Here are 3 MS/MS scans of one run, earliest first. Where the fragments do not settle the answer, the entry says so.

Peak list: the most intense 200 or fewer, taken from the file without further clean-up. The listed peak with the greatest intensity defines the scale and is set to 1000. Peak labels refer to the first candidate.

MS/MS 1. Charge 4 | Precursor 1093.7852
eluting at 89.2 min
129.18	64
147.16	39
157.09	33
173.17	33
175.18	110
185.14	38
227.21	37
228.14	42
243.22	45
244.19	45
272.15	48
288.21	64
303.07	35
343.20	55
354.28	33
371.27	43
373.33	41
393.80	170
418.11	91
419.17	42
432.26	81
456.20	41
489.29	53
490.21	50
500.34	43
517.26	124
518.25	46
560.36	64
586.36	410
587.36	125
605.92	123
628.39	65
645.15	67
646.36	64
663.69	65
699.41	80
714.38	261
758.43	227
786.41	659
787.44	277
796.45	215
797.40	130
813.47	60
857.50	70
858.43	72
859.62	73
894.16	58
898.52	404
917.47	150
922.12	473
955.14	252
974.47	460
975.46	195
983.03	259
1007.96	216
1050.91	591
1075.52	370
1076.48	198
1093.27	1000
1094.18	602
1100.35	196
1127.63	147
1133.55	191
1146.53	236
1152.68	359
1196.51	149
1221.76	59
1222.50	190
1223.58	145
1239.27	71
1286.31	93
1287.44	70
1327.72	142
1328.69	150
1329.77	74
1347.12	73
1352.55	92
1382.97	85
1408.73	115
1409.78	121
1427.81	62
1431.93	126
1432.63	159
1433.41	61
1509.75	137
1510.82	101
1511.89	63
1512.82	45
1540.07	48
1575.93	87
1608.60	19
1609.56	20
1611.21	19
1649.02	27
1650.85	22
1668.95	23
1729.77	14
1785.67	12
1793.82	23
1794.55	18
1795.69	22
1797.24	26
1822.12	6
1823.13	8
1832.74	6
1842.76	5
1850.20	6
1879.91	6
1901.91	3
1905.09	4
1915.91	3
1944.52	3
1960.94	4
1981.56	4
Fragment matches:
175.18,y1 +R
432.26,y3 +WA
560.36,y4 +Q
786.41,y6 +PE
393.80,y6(2+)
917.47,y7 +M
974.47,y8 +G
1075.52,y9 +T
1222.50,y10 +F
1408.73,y12 +GE
1509.75,y13 +T
1431.93,y25(2+)
898.52,b7
894.16,b15(2+)
1347.12,b23(2+)
1382.97,b24(2+) +A
922.12,b24(3+)
1432.63,b25(2+) +V
1007.96,b27(3+) +TG
1575.93,b28(2+) +E
1050.91,b28(3+)
1133.55,b30(3+) +FT
1152.68,b31(3+) +G
157.09,y1-18
228.14,y2-18
955.14,y25(3+) or b25(3+)
1196.51,b32(3+) or y32-17(3+)
787.44,y6 13C
975.46,y8 13C
1076.48,y9 13C
1223.58,y10 13C
Peptide matches: {"KEKER(+0.98)PEISLPSDFEHTIHVGFDAVTGEFTGMPEQWAR": "55%", "KEKERPEISLPSDFEHTIHVGFDAVTGEFTGMPEQWAR isolated at M+1": "25%", "another sequence or form": "20%"}
Deamidation and a 13C precursor both add about 1 Da.

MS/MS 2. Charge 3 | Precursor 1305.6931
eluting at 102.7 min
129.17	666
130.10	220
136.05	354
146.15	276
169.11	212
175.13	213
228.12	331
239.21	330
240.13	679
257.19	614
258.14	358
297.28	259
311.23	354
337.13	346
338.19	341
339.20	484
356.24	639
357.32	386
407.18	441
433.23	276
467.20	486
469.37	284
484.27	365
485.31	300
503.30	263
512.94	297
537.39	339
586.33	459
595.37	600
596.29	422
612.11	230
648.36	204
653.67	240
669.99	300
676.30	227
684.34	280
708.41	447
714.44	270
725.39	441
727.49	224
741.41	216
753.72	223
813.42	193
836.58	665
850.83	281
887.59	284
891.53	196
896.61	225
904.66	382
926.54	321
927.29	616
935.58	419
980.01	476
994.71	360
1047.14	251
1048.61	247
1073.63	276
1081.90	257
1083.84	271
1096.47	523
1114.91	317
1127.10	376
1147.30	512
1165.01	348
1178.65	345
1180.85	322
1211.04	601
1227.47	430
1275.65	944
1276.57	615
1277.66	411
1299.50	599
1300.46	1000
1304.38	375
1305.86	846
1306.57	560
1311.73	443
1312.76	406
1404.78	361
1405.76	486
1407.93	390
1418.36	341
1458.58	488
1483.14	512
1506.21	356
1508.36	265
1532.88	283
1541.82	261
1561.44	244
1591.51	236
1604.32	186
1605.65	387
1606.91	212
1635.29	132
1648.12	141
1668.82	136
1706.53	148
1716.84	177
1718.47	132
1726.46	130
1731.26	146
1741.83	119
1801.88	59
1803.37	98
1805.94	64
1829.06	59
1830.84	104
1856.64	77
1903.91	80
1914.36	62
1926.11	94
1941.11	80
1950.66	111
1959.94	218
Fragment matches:
407.18,y3 +MEK
1405.76,y12
1605.65,y14 +TV
1805.94,y16 +SI
1959.94,y18 +PG
1716.84,y32(2+)
257.19,b2 +QQ
356.24,b3 +V
484.27,b4 +Q
612.11,b5 +Q
725.39,b6 +L
1178.65,b10
1741.83,b16
503.30,y4-17
1048.61,b9-17
129.17,y1-18 or b2(2+)
Peptide matches: {"QQVQQLQVLLLQAHGGTLPGSITVEPSENLQ(+0.98)SLMEK": "40%", "QQVQQLQVLLLQAHGGTLPGSITVEPSEN(+0.98)LQSLMEK": "20%", "QQVQQLQVLLLQAHGGTLPGSITVEPSENLQSLMEK isolated at M+1": "10%", "QQVQQLQVLLLQ(+0.98)AHGGTLPGSITVEPSENLQSLMEK": "5%", "another sequence or form": "25%"}

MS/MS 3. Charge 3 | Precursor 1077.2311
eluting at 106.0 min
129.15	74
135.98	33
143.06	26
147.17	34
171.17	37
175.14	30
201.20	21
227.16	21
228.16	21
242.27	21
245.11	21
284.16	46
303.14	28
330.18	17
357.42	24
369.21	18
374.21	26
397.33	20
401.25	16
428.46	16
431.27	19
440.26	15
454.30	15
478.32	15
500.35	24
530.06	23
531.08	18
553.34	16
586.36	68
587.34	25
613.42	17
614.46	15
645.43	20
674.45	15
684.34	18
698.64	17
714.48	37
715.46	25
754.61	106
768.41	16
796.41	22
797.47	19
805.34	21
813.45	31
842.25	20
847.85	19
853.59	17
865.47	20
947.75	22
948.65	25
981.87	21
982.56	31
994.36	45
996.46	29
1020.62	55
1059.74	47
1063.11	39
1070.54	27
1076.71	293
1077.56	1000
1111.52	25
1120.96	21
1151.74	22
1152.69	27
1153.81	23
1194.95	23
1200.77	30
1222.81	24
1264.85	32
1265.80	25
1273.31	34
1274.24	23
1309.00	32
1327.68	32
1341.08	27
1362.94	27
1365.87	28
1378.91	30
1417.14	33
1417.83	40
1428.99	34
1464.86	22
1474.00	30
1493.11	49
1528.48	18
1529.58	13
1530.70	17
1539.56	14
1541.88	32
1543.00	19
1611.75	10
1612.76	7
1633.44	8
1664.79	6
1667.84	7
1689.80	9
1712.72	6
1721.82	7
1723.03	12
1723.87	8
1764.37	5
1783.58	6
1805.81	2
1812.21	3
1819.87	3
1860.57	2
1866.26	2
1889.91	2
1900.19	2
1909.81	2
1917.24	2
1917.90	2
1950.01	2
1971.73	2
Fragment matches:
147.17,y1 +K
303.14,y3 +GV
374.21,y4 +A
454.30,y9(2+)
1020.62,y10 +L
754.61,y14(2+)
674.45,y18(3+)
1059.74,y19(2+) +P
1273.31,y23(2+)
1309.00,y24(2+) +A
1417.14,y26(2+) +CL
171.17,b2 +AV
284.16,b3 +L
397.33,b4 +I
500.35,b5 +C
613.42,b6 +L
684.34,b7 +A
1721.82,b16
865.47,b24(3+)
1362.94,b25(2+) +M
1541.88,b29(2+)
129.15,y1-18
228.16,y2-18
Peptide matches: {"AVLICLAQLGEPELRDSRDELLASMMAGVK isolated at M+1": "25%", "AVLICLAQ[+0.9840]LGEPELRDSRDELLASMMAGVK": "10%", "another sequence or form": "65%"}

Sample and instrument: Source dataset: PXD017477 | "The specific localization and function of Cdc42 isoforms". The sample derives from Homo sapiens. Experimental condition: strain: HEK; material: cell lysate; extract: GFP-Trap immunoprecipitation, on-bead trypsin/LysC digest; time: 2 days after transfection. Digestion enzyme: trypsin. MS instrument: Orbitrap Fusion | fragmentation: HCD. Fragment m/z values are accurate only to about 0.5.